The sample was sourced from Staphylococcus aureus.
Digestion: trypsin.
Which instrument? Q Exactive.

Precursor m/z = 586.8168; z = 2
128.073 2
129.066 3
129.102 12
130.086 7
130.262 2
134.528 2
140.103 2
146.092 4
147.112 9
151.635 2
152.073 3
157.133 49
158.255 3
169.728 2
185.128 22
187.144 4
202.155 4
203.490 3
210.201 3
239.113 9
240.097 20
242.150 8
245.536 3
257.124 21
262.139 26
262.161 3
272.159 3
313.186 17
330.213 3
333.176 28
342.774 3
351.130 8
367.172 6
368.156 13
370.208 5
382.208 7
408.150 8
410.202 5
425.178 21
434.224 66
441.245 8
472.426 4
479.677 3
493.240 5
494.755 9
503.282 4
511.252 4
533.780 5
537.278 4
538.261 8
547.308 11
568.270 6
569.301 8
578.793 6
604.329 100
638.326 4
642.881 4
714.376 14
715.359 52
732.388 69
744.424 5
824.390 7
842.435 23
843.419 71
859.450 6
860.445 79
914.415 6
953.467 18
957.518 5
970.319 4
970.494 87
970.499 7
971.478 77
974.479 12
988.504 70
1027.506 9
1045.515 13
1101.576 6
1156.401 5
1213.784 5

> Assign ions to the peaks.
129.102 y1-H2O, 130.086 y1-NH3, 147.112 y1, 157.133 a2, 185.128 b2, 242.150 LQ internal, 257.124 QQ internal, 262.139 y2, 272.159 GLT internal, 313.186 b3, 333.176 y3, 370.208 LQQ internal, 434.224 y4, 441.245 b4, 494.755 y9^2+, 547.308 y5, 569.301 b5, 604.329 y6, 714.376 y7-H2O, 715.359 y7-NH3, 732.388 y7, 842.435 y8-H2O, 843.419 y8-NH3, 860.445 y8, 970.494 y9-H2O, 971.478 y9-NH3, 988.504 y9

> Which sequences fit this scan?
ALQQQGLTADK - 0.99

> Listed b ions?
b2, b3, b4 and b5.